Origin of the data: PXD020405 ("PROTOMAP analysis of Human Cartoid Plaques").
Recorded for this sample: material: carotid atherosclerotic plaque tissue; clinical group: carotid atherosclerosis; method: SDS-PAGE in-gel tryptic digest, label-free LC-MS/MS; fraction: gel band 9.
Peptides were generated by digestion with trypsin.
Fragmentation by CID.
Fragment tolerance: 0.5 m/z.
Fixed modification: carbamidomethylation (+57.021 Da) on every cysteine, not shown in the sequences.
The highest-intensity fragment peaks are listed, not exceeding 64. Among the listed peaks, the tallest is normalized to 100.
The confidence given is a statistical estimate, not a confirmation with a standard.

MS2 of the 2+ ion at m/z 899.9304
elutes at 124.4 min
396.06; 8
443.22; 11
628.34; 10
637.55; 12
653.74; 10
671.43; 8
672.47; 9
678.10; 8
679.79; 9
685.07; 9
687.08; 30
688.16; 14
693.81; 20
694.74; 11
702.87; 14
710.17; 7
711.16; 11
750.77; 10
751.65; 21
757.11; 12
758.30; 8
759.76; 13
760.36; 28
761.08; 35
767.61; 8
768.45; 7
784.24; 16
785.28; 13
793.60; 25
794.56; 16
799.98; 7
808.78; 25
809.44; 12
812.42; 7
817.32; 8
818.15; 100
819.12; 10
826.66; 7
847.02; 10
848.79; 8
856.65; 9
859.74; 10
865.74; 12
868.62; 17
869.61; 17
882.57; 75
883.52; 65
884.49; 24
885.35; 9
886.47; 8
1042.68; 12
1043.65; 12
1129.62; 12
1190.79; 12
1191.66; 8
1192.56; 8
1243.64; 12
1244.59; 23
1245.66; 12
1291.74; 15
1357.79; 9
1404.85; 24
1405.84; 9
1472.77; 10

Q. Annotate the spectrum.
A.
y3	396.06
b4	443.22
b6	671.43
y6	757.11
y6 isotope	758.30
b7-H2O	767.61
b14++	817.32
b9	1042.68
y10	1243.64

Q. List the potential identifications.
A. TLLDIDNTRM[Oxidation]TLDDF
Confidence: 0.99
Not ruled out: none close

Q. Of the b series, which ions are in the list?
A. b4, b6, b9 and b14.

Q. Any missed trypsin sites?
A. 1 skipped, after R9.